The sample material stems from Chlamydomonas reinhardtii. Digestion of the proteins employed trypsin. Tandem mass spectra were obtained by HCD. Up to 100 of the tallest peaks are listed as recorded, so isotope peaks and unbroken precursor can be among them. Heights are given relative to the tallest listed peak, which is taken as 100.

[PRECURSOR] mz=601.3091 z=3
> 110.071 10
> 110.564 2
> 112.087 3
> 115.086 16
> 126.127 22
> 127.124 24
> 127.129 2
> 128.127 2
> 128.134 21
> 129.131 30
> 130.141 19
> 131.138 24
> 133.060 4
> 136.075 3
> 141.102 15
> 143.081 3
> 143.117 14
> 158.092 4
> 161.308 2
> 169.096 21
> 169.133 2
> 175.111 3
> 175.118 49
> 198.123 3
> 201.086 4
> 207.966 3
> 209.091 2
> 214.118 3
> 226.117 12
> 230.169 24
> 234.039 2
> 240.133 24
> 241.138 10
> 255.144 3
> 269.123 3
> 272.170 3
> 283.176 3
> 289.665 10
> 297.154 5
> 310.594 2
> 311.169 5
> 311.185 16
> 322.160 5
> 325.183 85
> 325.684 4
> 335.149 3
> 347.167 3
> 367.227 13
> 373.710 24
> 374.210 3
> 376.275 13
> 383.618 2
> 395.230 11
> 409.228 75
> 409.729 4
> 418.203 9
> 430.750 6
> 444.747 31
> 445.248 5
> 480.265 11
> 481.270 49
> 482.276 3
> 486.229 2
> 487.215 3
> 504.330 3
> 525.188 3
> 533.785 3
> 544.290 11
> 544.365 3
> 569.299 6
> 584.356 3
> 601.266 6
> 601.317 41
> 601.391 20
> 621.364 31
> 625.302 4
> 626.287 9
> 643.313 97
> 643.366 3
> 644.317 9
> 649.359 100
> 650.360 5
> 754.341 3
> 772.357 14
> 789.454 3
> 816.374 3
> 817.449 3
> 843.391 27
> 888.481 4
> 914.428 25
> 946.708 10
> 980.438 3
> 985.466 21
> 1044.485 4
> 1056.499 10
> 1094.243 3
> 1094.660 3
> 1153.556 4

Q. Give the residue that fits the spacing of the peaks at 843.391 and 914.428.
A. The interval measures 71.037 and matches alanine (A), residue mass 71.037.

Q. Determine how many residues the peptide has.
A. Peptide length = 17 residues.

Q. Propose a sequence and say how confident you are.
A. [+229.1629]-HGGPAPAAAAEPQAGDR (prob. 99%)

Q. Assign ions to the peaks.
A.
175.12: y1
347.17: y3
418.20: y4
643.31: y6
322.16: y6^2
772.36: y7
843.39: y8
914.43: y9
985.47: y10
1056.50: y11
1153.56: y12
367.23: b1
481.27: b3
289.67: b4^2
649.36: b5
325.18: b5^2
373.71: b6^2
817.45: b7
409.23: b7^2
888.48: b8
444.75: b8^2
480.27: b9^2
158.09: y1-17
625.30: y6-18
626.29: y6-17
754.34: y7-18
621.36: a5
789.45: a7
115.09: internal-AA-28
141.10: internal-PA-28
143.08: internal-AA
169.10: internal-PA
198.12: internal-PQ-28
201.09: internal-AE
214.12: internal-AAA
226.12: internal-PQ
240.13: internal-APA
297.15: internal-PQA
311.17: internal-APAA
110.07: imm. H
112.09: imm. R-17
230.17: tag ion
126.13: reporter ion
127.12: reporter ion
127.13: reporter ion
128.13: reporter ion
128.13: reporter ion
129.13: reporter ion
130.14: reporter ion
131.14: reporter ion
325.68: b5^2 M+1
374.21: b6^2 M+1
409.73: b7^2 M+1
445.25: b8^2 M+1
482.28: b3 M+1
644.32: y6 M+1
650.36: b5 M+1